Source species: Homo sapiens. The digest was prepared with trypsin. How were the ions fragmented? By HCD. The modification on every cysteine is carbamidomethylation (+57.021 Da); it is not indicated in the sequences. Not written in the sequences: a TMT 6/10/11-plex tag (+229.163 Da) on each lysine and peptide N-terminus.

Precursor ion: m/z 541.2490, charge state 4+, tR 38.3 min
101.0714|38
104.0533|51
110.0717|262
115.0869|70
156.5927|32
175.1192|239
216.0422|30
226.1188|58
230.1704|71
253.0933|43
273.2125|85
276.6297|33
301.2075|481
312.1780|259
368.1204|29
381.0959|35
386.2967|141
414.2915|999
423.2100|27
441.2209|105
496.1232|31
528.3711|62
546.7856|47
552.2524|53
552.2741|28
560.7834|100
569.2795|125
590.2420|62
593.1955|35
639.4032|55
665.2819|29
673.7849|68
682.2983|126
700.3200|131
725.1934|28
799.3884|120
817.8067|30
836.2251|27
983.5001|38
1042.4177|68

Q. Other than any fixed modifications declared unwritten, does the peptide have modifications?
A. Yes, this peptide carries phosphorylation on Y9.

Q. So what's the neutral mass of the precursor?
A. The calculation (m/z − 1.00728) × 4 returns 2160.967 Da.

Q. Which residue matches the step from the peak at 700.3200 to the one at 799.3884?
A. Gap of 99.0684 observed, consistent with residue mass 99.0684 for valine (V).

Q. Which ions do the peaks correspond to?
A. {"immonium Q": 101.0714, "immonium M": 104.0533, "immonium H": 110.0717, "y2^2+": 156.5927, "y1": 175.1192, "immonium Y(ph)": 216.0422, "PQ internal": 226.1188, "cleaved tag": 230.1704, "DH internal": 253.0933, "a1": 273.2125, "y4-17^2+": 276.6297, "b1": 301.2075, "y2": 312.1780, "DDH internal": 368.1204, "HY(+79.97) internal": 381.0959, "a2": 386.2967, "b2": 414.2915, "y3-18": 423.2100, "y3": 441.2209, "DHY(+79.97) internal": 496.1232, "y4-17": 552.2524, "b8-17^2+": 552.2741, "b8^2+": 560.7834, "y4": 569.2795, "y8^2+": 590.2420, "b4": 639.4032, "b9-17^2+": 673.7849, "b9^2+": 682.2983, "y5": 700.3200, "y6": 799.3884, "y12-17^2+": 817.8067, "b7": 983.5001, "y7": 1042.4177}

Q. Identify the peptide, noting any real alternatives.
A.
1. ALPQNDDHY(+79.97)VMQEHR, probability 99%

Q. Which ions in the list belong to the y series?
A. y1, y2, y3, y4, y5, y6, y7 and y8.